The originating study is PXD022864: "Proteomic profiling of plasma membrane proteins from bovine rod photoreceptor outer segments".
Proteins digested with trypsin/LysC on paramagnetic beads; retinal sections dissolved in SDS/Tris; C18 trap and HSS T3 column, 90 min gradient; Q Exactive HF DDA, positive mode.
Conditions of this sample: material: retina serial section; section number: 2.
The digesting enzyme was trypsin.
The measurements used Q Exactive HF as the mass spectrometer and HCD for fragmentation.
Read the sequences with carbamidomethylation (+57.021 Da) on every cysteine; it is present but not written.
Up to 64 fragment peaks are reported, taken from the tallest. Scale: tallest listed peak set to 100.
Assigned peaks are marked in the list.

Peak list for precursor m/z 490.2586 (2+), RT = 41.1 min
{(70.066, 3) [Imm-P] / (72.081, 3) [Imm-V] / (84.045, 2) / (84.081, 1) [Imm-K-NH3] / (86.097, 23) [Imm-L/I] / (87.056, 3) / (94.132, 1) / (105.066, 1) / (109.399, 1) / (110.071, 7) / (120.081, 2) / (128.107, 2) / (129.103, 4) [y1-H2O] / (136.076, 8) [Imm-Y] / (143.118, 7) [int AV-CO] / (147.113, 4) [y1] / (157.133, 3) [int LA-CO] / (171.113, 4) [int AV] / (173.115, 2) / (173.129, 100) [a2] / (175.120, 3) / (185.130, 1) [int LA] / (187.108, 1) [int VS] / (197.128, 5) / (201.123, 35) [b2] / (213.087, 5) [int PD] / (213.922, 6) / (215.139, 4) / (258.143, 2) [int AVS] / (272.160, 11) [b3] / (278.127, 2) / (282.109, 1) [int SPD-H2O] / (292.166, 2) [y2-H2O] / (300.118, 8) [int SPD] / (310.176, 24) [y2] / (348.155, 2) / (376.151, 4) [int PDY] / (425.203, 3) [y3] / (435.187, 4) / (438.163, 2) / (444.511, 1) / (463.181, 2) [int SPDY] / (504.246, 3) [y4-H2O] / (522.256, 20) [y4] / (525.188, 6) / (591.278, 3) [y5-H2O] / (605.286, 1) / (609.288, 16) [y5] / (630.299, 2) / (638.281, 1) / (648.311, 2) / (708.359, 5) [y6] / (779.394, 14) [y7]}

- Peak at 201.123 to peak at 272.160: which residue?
  The two peaks differ by 71.037; this matches alanine (A), residue mass 71.037.

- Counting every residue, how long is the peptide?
  Peptide length = 9 residues.

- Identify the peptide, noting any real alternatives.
  SLAVSPDYK - almost certain, 99%